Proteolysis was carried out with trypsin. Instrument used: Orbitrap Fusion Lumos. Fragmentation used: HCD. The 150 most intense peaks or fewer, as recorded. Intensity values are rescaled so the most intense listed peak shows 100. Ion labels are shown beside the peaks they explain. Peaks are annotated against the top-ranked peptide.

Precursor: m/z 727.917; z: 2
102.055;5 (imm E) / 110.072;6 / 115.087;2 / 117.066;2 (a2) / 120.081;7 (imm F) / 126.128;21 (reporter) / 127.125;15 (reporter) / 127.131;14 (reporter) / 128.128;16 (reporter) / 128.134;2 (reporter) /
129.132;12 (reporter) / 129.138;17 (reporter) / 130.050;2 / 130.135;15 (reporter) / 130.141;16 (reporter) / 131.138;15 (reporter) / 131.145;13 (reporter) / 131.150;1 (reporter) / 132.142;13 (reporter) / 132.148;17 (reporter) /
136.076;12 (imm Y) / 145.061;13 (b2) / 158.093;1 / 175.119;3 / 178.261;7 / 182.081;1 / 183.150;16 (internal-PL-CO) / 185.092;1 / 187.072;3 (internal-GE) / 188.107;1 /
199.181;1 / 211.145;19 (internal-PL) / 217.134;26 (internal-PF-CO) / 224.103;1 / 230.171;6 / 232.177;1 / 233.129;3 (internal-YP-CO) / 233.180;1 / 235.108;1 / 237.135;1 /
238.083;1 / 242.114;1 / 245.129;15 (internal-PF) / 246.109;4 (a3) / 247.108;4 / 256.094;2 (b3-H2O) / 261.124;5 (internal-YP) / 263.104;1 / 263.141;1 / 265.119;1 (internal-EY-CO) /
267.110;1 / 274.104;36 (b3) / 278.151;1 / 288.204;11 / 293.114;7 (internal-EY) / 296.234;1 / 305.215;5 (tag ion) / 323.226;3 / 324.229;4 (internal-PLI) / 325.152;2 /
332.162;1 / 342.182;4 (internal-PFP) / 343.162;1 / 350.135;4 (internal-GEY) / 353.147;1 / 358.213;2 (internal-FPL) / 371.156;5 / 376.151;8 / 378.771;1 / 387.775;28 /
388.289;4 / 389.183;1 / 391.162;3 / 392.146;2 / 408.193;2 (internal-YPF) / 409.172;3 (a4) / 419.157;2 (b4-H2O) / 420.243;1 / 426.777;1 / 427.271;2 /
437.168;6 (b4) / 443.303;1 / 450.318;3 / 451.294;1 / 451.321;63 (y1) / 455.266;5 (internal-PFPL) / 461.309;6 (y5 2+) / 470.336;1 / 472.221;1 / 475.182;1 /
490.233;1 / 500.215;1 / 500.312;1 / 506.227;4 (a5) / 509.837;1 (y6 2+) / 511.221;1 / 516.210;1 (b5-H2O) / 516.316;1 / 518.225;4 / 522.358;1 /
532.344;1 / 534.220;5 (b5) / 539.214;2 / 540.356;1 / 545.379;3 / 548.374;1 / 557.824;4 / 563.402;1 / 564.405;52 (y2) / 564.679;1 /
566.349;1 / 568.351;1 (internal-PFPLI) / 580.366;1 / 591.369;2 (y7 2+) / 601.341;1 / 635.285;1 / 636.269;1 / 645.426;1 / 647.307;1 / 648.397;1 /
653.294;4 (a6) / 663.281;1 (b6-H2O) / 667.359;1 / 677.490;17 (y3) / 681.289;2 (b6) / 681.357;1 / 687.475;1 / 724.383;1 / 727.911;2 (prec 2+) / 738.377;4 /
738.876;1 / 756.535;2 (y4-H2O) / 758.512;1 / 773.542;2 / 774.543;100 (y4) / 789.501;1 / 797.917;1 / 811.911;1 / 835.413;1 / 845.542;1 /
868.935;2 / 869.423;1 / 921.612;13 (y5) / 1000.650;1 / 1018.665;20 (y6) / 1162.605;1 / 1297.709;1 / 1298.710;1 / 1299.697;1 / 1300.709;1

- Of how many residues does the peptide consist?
  It contains 10 residues.

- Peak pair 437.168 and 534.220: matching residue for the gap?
  The separation is 97.052, consistent with proline (P) at residue mass 97.053.

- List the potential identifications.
  SGEYPFPLIK[+304.2071]
Estimated probability: 99%

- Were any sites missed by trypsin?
  Missed sites: 0.

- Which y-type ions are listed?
  y1, y2, y3, y4, y5, y6 and y7.

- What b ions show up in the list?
  b2, b3, b4, b5 and b6.

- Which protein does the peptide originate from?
  Medium-chain specific acyl-CoA dehydrogenase, mitochondrial (Acadm, P45952), residues 70 to 79.